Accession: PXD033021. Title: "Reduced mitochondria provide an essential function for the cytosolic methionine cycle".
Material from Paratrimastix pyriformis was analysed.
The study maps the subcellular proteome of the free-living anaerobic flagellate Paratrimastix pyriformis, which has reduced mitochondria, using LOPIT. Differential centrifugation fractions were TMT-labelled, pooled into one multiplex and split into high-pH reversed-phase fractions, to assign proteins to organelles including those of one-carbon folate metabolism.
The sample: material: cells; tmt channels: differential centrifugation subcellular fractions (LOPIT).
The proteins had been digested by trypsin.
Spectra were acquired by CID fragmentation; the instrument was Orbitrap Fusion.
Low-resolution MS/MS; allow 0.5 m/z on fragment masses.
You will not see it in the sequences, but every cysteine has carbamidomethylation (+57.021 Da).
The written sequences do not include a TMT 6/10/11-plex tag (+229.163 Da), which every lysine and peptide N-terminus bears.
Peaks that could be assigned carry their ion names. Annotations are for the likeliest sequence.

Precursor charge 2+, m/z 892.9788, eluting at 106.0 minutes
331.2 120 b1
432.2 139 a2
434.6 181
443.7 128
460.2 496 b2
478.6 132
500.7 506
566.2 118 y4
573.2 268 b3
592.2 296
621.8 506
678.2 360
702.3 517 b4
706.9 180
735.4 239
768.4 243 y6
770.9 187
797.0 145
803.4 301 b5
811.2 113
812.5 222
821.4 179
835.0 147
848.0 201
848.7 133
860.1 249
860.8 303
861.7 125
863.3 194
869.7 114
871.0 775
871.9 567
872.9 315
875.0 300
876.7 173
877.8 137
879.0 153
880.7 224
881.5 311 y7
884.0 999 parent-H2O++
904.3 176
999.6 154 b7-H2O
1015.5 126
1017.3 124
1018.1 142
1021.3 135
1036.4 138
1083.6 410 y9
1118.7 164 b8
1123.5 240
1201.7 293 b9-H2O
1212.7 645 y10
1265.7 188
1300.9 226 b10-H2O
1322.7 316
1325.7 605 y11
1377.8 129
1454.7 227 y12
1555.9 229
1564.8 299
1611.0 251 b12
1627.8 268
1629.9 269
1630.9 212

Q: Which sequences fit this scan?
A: TEIETTLTTVYER
Match probability: 99%